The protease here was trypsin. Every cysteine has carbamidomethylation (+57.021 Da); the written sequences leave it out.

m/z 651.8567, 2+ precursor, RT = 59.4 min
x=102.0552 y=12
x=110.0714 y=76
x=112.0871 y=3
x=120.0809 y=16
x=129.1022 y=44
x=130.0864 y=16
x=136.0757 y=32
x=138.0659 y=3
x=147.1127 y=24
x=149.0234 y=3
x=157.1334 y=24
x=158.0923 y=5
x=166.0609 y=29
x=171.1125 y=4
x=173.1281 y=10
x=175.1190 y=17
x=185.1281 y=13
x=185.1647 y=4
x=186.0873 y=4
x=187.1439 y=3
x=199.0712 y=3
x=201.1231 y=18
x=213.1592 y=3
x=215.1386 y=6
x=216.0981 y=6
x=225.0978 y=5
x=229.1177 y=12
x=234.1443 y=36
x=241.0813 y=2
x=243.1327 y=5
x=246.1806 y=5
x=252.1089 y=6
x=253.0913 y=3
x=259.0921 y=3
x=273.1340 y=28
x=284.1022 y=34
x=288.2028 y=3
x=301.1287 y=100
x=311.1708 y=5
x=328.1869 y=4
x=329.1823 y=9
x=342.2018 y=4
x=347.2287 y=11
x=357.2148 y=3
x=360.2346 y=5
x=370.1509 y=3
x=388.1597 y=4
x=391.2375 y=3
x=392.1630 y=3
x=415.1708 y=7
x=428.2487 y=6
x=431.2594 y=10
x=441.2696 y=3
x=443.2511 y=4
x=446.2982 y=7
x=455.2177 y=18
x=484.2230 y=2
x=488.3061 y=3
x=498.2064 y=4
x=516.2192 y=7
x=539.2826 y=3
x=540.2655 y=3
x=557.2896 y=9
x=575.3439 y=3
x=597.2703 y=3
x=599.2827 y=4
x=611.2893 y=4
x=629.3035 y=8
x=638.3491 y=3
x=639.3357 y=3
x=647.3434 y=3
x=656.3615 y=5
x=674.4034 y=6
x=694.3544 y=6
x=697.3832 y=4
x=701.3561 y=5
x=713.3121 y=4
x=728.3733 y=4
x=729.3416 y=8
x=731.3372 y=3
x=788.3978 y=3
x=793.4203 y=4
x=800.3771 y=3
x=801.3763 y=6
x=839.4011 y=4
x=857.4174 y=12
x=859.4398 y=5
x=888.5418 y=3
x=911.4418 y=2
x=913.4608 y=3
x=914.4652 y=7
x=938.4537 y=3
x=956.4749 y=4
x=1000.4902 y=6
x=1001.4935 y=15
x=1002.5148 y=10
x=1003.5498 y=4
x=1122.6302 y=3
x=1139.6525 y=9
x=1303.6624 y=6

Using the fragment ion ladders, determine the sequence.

The precursor has m/z 651.8567 and charge 2+, which gives a neutral mass of 1301.699 Da.

Starting from water plus a proton (19.018), the y series reads from the C-terminus:
y1 147.1127: +128.0949 = K
y2 234.1443: +87.0316 = S
y3 347.2287: +113.0844 = L/I
y4 446.2982: +99.0695 = V
y5 575.3439: +129.0457 = E
y6 674.4034: +99.0595 = V
y8 888.5418: +214.1384 = possibly L/I + T (order not shown)
y10 1139.6525: +251.1107 = possibly H + N (order not shown)
MH+ - last y ion: 163.05 = Y

b ladder from the N-terminus, baseline proton = 1.007:
b2 301.1287: +300.1214 = possibly H + Y, or N + W (order not shown)
b3 415.1708: +114.0421 = N
b4 516.2192: +101.0484 = T
b5 629.3035: +113.0843 = L/I
b6 728.3733: +99.0698 = V
b7 857.4174: +129.0441 = E
b8 956.4749: +99.0575 = V
Subtract the last b ion from the whole peptide (MH+, less water): 328.22 = a gap of unknown composition

Across the two ladders, b 301.1287 to the complement of y 1139.6525: 137.07 = H

The peptide in the match is YHNTIVEVISK, at 1301.698 Da by calculation. The masses do not tell L from I, so that choice is not read from the ladders.

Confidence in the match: almost certain
Assigned peaks: E immonium 102.0552; H immonium 110.0714; y1-H2O 129.1022; y1-NH3 130.0864; Y immonium 136.0757; y1 147.1127; internal IS-CO 173.1281; internal IV-CO 185.1647; internal TI-CO 187.1439; internal IS 201.1231; internal IV 213.1592; internal TI 215.1386; internal NT 216.0981; internal VE 229.1177; y2 234.1443; internal HN 252.1089; a2 273.1340; b2 301.1287; internal NTI-H2O 311.1708; internal VEV 328.1869; internal NTI 329.1823; internal IVE 342.2018; y3 347.2287; b3 415.1708; internal NTIV 428.2487; internal IVEV 441.2696; internal TIVE 443.2511; y4 446.2982; b4-H2O 498.2064; b4 516.2192; y5 575.3439; b5-H2O 611.2893; b5 629.3035; y6 674.4034; b6 728.3733; b7-H2O 839.4011; b7 857.4174; y8 888.5418; b8 956.4749; y10-NH3 1122.6302; y10 1139.6525
Probable second peptide in the scan: YHSLAPMYYR [z=2] - y1 175.1190; b3 388.1597; y5 729.3416; b7 800.3771; y7 913.4608; y8 1000.4902